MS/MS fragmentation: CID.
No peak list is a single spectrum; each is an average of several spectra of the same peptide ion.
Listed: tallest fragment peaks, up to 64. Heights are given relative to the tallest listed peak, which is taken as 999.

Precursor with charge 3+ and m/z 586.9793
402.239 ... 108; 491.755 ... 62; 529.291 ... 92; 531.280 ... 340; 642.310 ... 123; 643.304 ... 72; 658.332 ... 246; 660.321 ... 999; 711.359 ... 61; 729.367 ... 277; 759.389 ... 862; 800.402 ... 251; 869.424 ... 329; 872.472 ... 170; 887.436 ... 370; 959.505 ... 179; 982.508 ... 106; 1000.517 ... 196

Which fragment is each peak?
402.239: y3 | 491.755: b10-H2O 2+ | 529.291: b5 | 531.280: y4 | 642.310: y5-H2O | 643.304: y5-H2O isotope | 658.332: b6 | 660.321: y5 | 711.359: b7-H2O | 729.367: b7 | 759.389: y6 | 800.402: b8 | 869.424: b9-H2O | 872.472: y7 | 887.436: b9 | 959.505: y8 | 982.508: b10-H2O | 1000.517: b10

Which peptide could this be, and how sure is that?
1) KELSAEAASLVEELNR [confident, 99%]

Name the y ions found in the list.
y3, y4, y5, y6, y7 and y8.

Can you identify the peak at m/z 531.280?
Identity of m/z 531.280: y4 - the last 4 residues (ELNR), charge 1+.